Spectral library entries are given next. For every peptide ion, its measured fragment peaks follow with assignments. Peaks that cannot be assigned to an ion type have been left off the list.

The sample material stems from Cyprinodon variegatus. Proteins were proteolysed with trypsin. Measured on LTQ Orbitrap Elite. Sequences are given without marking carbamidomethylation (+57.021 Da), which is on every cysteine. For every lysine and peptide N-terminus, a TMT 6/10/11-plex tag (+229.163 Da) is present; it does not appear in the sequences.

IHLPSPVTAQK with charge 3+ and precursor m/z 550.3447
230.170, 1000 (whole tag)
480.314, 779 (b2)
676.417, 511 (y4)
593.398, 404 (b3)
376.277, 340 (y1)
343.255, 283 (b1)
315.260, 205 (a1)
575.371, 196 (y3)
380.240, 171 (b5-H2O++)
504.334, 104 (y2)
110.071, 103 (Imm-H)
565.403, 102 (a3)
452.320, 87 (a2)
487.308, 84 (b7++)
389.245, 83 (b5++)
297.204, 77 (b3++)
777.488, 74 (b5)
775.490, 57 (y5)
345.729, 48 (b4++)
101.071, 45 (Imm-Q)
288.190, 45 (y3++)
Confidence: secure, 99%

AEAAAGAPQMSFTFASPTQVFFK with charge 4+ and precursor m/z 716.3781
771.420, 1000 (b7)
700.382, 792 (b6)
376.276, 611 (y1)
230.171, 472 (whole tag)
670.413, 413 (y3)
523.345, 368 (y2)
120.081, 329 (Imm-F)
506.317, 321 (y2-NH3)
226.119, 300 (int(GAP))
643.363, 215 (b5)
572.325, 207 (b4)
743.423, 166 (a7)
430.251, 125 (b2)
501.288, 89 (b3)
101.071, 87 (Imm-Q)
301.208, 60 (b1)
357.161, 43 (int(PQM))
Confidence: secure, 99%

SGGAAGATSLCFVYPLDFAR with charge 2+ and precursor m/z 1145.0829
393.225, 1000 (y3)
230.170, 734 (whole tag)
175.119, 443 (y1)
701.374, 306 (b7)
502.281, 289 (b4)
474.289, 228 (a4)
889.450, 198 (b9)
802.420, 189 (b8)
326.171, 189 (int(PLD))
573.321, 180 (b5)
431.247, 179 (b3)
718.385, 175 (y6)
317.202, 170 (b1)
630.338, 168 (b6)
881.449, 163 (y7)
289.207, 138 (a1)
229.129, 124 (y2-NH3)
1002.539, 119 (b10)
376.197, 119 (y3-NH3)
545.319, 107 (a5)
1309.622, 103 (b12)
120.081, 99 (Imm-F)
491.224, 99 (y4-NH3)
374.223, 93 (b2)
673.382, 93 (a7)
473.240, 91 (int(PLDF))
133.043, 91 (Imm-C(cam))
1162.557, 85 (b11)
407.174, 81 (int(CFV))
974.545, 67 (a10)
984.529, 64 (b10-H2O)
403.251, 62 (a3)
246.155, 61 (y2)
774.425, 58 (a8)
361.155, 50 (int(SLC))
136.076, 49 (Imm-Y)
158.092, 48 (y1-NH3)
112.087, 40 (Imm-R-NH3)
Confidence: secure, 99%

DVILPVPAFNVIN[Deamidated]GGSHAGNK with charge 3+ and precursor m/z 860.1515
670.433, 1000 (b4)
557.349, 672 (b3)
866.554, 547 (b6)
230.170, 467 (whole tag)
1071.536, 378 (y9)
444.265, 315 (b2)
618.377, 265 (y4)
547.340, 248 (y3)
956.509, 222 (y8)
345.197, 168 (b1)
376.276, 159 (y1)
430.209, 155 (int(PAFN))
169.097, 141 (int(PA))
838.559, 121 (a6)
767.487, 120 (b5)
316.166, 117 (int(PAF))
416.271, 109 (a2)
120.081, 102 (Imm-F)
529.354, 101 (a3)
110.071, 95 (Imm-H)
141.103, 82 (int(PA-CO))
755.436, 66 (y5)
262.118, 64 (int(FN))
1184.613, 59 (y10)
642.436, 56 (a4)
1034.636, 55 (b8)
529.276, 49 (int(PAFNV))
197.128, 45 (int(PV))
169.134, 39 (int(PV-CO))
490.316, 38 (y2)
842.463, 32 (y6)
234.123, 28 (int(FN-CO))
186.124, 28 (int(NV-CO))
1054.505, 25 (y9-NH3)
225.099, 25 (int(SH))
899.482, 24 (y7)
209.103, 24 (int(HA))
214.119, 20 (int(NV))
365.218, 19 (int(PVPA))
Confidence: secure, 99%